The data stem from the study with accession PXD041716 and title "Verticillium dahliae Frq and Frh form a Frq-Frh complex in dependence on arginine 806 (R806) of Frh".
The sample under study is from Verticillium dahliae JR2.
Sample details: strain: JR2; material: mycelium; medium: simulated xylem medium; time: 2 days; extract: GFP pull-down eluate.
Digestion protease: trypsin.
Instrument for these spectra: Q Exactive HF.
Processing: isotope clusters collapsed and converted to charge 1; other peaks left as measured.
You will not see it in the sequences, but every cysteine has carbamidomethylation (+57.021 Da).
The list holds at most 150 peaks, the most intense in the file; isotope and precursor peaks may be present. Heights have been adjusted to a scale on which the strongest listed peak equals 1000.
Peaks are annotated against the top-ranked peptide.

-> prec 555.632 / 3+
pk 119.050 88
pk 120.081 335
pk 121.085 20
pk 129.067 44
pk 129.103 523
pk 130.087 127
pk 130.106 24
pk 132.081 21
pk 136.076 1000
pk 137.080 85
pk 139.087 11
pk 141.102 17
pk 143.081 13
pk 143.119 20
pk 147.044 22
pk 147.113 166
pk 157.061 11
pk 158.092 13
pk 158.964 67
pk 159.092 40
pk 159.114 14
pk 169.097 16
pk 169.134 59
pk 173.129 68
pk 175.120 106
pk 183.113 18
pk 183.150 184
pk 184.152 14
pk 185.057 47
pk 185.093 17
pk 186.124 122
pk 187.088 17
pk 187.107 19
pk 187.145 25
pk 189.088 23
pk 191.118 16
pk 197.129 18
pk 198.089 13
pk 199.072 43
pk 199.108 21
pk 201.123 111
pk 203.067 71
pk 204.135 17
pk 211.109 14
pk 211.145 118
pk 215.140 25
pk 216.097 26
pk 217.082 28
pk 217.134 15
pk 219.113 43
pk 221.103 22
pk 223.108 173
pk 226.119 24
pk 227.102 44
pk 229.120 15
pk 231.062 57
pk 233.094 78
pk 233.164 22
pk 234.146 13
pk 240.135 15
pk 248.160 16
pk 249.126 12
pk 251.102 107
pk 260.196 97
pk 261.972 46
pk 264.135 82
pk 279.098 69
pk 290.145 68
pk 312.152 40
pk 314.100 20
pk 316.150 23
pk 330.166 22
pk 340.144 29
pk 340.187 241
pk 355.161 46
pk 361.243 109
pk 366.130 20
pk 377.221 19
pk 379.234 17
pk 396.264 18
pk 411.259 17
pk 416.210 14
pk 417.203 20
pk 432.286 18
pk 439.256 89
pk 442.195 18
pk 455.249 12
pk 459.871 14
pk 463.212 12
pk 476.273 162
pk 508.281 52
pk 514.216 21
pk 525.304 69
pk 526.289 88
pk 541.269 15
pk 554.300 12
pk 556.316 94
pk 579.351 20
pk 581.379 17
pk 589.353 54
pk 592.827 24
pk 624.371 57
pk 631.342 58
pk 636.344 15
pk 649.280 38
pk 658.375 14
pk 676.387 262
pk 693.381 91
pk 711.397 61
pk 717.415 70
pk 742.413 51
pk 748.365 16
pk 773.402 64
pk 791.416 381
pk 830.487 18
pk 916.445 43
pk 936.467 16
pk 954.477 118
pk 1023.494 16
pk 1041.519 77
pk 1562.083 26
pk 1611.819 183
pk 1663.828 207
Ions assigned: 147.113 [y1 +K], 260.196 [y2 +L], 361.243 [y3 +T], 476.273 [y4 +D], 589.353 [y5 +I], 676.387 [y6 +S], 791.416 [y7 +D], 954.477 [y8 +Y], 1041.519 [y9 +S], 186.124 [b2 +GK], 396.264 [b4 +PI], 525.304 [b5 +E], 624.371 [b6 +V], 711.397 [b7 +S], 129.103 [y1-H2O], 130.087 [y1-NH3], 658.375 [y6-H2O], 773.402 [y7-H2O], 936.467 [y8-H2O], 1023.494 [y9-H2O], 169.097 [b2-NH3], 379.234 [b4-NH3], 508.281 [b5-NH3], 159.114 [VS-CO internal], 173.129 [SI-CO internal], 183.113 [SI-H2O internal], 183.150 [PI-CO internal], 185.057 [DS-H2O internal], 187.107 [VS internal], 187.145 [TL-CO internal], 189.088 [DT-CO internal], 197.129 [TL-H2O internal], 199.072 [DT-H2O internal], 201.123 [SI internal], 203.067 [DS internal], 211.109 [EV-H2O internal], 211.145 [PI internal], 215.140 [TL internal], 217.082 [DT internal], 223.108 [SY-CO internal], 229.120 [EV internal], 233.094 [SY-H2O internal], 251.102 [SY internal], 279.098 [YD internal], 316.150 [EVS internal], 330.166 [IDT internal], 340.187 [PIE internal], 366.130 [SYD internal], 439.256 [PIEV internal], 526.289 [PIEVS internal], 136.076 [imm Y], 130.106 [y1-H2O iso1], 137.080 [imm Y iso1], 184.152 [PI-CO internal iso1]
Peptide: GKPIEVSYDSIDTLK
Match probability: 99%
Runners-up: -
Modifications: none
Theoretical neutral mass: 1663.8669 Da
Intensity explained: 66%
Bonds covered: 12 of 14
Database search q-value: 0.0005
Observed mass: 1663.874 Da
Residues the ladder does not order: G1-K2, P3-I4